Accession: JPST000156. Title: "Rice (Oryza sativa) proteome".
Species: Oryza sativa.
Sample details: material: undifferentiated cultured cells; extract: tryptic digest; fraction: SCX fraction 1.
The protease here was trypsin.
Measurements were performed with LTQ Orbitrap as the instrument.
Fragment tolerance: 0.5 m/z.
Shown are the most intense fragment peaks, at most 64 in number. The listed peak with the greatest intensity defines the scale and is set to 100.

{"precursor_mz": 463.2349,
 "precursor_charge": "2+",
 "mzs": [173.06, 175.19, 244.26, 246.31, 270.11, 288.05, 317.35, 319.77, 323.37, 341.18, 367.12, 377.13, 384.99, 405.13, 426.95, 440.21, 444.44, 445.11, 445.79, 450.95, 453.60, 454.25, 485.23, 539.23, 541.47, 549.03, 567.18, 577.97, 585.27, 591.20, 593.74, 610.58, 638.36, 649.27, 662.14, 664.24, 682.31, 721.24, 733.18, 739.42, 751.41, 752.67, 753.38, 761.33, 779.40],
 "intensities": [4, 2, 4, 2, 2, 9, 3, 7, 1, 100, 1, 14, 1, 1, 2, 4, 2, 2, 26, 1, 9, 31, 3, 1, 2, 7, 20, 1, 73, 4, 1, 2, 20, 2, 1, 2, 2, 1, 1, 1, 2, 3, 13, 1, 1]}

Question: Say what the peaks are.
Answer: 244.26 is y2 +PK | 341.18 is y3 +P | 541.47 is y5 +SL | 638.36 is y6 +P | 319.77 is y6++ | 753.38 is y7 +D | 377.13 is y7++ | 173.06 is b2 +GD | 288.05 is b3 +D | 585.27 is b6 +PSL | 682.31 is b7 +P | 779.40 is b8 +P | 567.18 is b6-H2O | 751.41 is a8

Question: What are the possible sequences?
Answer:
* GDDPSLPPK, 99%

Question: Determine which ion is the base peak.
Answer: The ion y3 gives the peak at m/z 341.18; it corresponds to the last 3 residues (PPK), charge 1+.

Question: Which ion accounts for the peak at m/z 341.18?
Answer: The annotation at m/z 341.18 is y3, which stands for the last 3 residues (PPK), charge 1+.

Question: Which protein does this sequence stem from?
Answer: HMG-Y-related protein A (Os09g0402100, A0A0P0XMB0), residues 90 to 98.

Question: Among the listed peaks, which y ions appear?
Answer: y2, y3, y5, y6 and y7.